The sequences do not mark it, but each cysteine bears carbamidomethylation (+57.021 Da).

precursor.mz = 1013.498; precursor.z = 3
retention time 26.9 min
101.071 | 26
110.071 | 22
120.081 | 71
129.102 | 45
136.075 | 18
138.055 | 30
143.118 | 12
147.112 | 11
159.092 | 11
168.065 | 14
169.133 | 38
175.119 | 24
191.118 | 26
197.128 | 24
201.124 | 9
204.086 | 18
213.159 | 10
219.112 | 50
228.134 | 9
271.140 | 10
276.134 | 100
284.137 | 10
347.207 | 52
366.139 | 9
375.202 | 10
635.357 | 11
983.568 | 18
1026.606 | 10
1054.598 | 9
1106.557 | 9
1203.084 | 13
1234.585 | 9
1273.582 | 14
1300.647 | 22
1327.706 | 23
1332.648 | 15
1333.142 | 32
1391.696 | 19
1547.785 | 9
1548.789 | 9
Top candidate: FAGVPVFNGLTDEYHPTQMIADVLTM[+15.9949]R, probability 0.70; alternatively FAGVPVFNGLTDEYHPTQM[+15.9949]IADVLTMR, probability 0.20
Fragment assignments, assuming the first:
101.071 | 26 [Q immonium]
110.071 | 22 [H immonium]
120.081 | 71 [F immonium]
129.102 | 45 [none]
136.075 | 18 [Y immonium]
138.055 | 30 [none]
143.118 | 12 [none]
147.112 | 11 [none]
159.092 | 11 [none]
168.065 | 14 [none]
169.133 | 38 [int. VP-CO]
175.119 | 24 [y1]
191.118 | 26 [a2]
197.128 | 24 [int. VP]
201.124 | 9 [none]
204.086 | 18 [none]
213.159 | 10 [int. VL]
219.112 | 50 [b2]
228.134 | 9 [int. AGV]
271.140 | 10 [none]
276.134 | 100 [b3]
284.137 | 10 [none]
347.207 | 52 [a4]
366.139 | 9 [none]
375.202 | 10 [b4]
635.357 | 11 [y5]
983.568 | 18 [none]
1026.606 | 10 [none]
1054.598 | 9 [none]
1106.557 | 9 [none]
1203.084 | 13 [none]
1234.585 | 9 [y21(2+)]
1273.582 | 14 [none]
1300.647 | 22 [y23-CH4SO(2+)]
1327.706 | 23 [y12-CH4SO]
1332.648 | 15 [y23(2+)]
1333.142 | 32 [y23(2+) iso1]
1391.696 | 19 [y12]
1547.785 | 9 [none]
1548.789 | 9 [none]

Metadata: Proteins were proteolysed with trypsin. Mass spectrometer Q Exactive HF, fragmentation HCD.